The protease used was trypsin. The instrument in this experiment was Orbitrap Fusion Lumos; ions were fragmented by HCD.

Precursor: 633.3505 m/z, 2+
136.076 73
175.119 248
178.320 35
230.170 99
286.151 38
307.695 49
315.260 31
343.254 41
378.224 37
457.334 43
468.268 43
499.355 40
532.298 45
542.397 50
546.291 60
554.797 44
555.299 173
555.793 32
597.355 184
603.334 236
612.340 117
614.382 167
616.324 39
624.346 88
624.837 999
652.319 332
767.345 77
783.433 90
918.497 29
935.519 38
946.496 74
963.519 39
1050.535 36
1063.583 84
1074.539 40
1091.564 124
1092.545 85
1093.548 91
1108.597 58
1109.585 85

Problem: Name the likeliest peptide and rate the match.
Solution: [+229.1629]-IRDWYQR
ID confidence: firm, 99%
Alternative assignments: none in contention

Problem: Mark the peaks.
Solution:
| m/z | ion |
|---|---|
| 136.076 | Y immonium |
| 175.119 | y_1 |
| 230.170 | intact tag |
| 286.151 | y_2-NH3 |
| 315.260 | a_1 |
| 343.254 | b_1 |
| 499.355 | b_2 |
| 546.291 | b_6++ |
| 597.355 | b_3-NH3 |
| 614.382 | b_3 |
| 624.346 | prec-H2O++ |
| 624.837 | prec-NH3++ |
| 652.319 | y_4 |
| 767.345 | y_5 |
| 783.433 | b_4-NH3 |
| 946.496 | b_5-NH3 |
| 963.519 | b_5 |

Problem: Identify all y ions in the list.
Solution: y1, y4 and y5.

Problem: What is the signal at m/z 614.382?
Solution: m/z 614.382 is labelled b_3, which refers to the first 3 residues (IRD), charge 1+.